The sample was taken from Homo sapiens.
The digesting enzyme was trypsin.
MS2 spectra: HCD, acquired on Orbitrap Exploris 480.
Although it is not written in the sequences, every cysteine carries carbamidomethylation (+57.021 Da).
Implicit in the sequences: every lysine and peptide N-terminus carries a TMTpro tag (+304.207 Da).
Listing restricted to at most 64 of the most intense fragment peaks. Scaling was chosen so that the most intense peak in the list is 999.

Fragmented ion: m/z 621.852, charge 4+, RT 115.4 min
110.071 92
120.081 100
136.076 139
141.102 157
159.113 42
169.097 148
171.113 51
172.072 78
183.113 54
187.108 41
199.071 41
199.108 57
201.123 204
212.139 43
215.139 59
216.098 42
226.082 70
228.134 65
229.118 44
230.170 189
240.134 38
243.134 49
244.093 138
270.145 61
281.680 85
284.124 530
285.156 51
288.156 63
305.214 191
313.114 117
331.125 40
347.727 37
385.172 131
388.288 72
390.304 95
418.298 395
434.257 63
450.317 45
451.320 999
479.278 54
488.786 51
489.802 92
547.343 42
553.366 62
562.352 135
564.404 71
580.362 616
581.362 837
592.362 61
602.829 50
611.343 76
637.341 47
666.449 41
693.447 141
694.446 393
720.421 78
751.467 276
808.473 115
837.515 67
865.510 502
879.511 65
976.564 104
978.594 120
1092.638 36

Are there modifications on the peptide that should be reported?
No, none.

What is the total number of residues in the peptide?
Its length is 17 residues.

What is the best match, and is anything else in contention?
1. LYIGNLNESVTPADLEK [99%]

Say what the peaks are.
m/z 451.320: y1
m/z 580.362: y2
m/z 693.447: y3
m/z 808.473: y4
m/z 879.511: y5
m/z 976.564: y6
m/z 488.786: y6++
m/z 418.298: b1
m/z 581.362: b2
m/z 694.446: b3
m/z 751.467: b4
m/z 865.510: b5
m/z 978.594: b6
m/z 1092.638: b7
m/z 562.352: y2-H2O
m/z 281.680: y2-H2O++
m/z 390.304: a1
m/z 553.366: a2
m/z 666.449: a3
m/z 837.515: a5
m/z 141.102: internal PA-CO
m/z 159.113: internal SV-CO
m/z 169.097: internal PA
m/z 171.113: internal IG
m/z 172.072: internal GN
m/z 183.113: internal VT-H2O
m/z 187.108: internal SV
m/z 199.108: internal TP
m/z 201.123: internal VT
m/z 215.139: internal LE-CO
m/z 216.098: internal NE-CO
m/z 226.082: internal NE-H2O
m/z 228.134: internal NL
m/z 229.118: internal DL
m/z 243.134: internal LE
m/z 244.093: internal NE
m/z 270.145: internal TPA
m/z 284.124: internal PAD
m/z 285.156: internal IGN
m/z 288.156: internal SVT
m/z 313.114: internal NES-H2O
m/z 331.125: internal NES
m/z 385.172: internal TPAD
m/z 136.076: immonium Y
m/z 305.214: tag ion

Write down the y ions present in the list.
y1, y2, y3, y4, y5 and y6.